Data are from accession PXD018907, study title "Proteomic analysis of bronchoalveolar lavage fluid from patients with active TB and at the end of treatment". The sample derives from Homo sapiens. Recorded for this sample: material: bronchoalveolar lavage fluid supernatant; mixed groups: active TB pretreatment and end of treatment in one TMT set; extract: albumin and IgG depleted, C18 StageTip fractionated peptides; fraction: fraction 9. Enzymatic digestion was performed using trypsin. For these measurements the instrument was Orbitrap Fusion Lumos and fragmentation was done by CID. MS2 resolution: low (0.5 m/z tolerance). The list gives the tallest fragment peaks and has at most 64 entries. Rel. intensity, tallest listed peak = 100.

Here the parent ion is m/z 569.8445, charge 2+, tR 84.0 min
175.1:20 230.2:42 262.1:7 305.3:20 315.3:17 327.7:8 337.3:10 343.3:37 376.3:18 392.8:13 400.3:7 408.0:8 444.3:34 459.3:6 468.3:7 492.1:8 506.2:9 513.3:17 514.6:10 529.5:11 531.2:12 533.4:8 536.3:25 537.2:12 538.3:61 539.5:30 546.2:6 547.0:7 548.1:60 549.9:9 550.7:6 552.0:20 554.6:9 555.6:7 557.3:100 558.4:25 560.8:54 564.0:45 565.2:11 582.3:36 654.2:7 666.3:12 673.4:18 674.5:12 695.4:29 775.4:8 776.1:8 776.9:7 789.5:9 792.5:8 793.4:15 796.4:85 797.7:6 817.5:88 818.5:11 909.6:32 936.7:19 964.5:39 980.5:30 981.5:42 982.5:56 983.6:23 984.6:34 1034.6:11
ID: [TMT6plex]-LTIPYFR [secure]
Modified residues: a TMT 6/10/11-plex tag on the N-terminus
Precursor error: -0.4 ppm
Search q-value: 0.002
Source protein: Alpha-1-antichymotrypsin (SERPINA3, P01011)
Precursor neutral mass: 1137.674 Da
Termini: one end was not made by the enzyme
Fragment ions: b3 (557.3), b5 (817.5), y6 (796.4), precursor-H2O++ (560.8), b6 (964.5), b1 (343.3), y4 (582.3), b2 (444.3), y5 (695.4), b3 isotope (558.4), y1 (175.1), a1 (315.3), a3 (529.5), b5 isotope (818.5), a5 (789.5), y3-NH3 (468.3)